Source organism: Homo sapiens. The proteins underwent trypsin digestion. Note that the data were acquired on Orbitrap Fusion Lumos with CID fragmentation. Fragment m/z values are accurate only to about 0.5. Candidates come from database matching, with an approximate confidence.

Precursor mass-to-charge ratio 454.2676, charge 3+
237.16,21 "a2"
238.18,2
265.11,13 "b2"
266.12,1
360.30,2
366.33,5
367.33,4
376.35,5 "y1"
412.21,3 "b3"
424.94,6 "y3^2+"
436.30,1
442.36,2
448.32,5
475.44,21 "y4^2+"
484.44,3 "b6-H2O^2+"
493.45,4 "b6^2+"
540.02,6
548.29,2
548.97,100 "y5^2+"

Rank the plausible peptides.
TYFTDK(+229.16)K(+229.16), 0.99

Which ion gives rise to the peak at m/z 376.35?
Ion y1 is the peak at m/z 376.35: the last residue (K), charge 1+.

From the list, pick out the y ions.
y1, y3, y4 and y5.

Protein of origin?
Calnexin (CANX, P27824), residues 228 to 234.